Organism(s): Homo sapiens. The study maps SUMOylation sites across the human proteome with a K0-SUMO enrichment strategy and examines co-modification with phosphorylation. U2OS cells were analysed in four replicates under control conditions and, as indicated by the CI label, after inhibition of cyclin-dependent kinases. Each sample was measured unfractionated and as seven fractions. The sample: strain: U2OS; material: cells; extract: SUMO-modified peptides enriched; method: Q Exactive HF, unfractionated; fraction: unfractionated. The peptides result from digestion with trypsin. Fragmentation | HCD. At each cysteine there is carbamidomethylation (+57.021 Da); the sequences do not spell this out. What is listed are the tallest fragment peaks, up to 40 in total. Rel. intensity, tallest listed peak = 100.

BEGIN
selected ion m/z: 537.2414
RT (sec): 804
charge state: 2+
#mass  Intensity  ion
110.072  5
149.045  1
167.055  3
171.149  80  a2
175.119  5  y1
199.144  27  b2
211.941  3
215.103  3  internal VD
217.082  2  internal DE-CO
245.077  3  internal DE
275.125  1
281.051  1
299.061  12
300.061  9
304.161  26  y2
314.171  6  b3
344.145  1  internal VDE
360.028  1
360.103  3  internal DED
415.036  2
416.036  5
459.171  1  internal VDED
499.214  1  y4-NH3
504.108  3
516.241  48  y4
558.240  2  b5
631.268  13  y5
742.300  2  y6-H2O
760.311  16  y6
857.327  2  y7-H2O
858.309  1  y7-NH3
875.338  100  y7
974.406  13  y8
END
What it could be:
1. VVDEDPDER 0.99
Modified residues: none | Theoretical neutral mass: 1072.4673 Da | Precursor mass error: +0.9 ppm | Explained intensity: 88% | Bond coverage: 7 of 8 | Protein match: Cyclic AMP-responsive element-binding protein 5 (CREB5, Q02930) | Species: Homo sapiens | Residues whose order the peaks leave open: P6-D7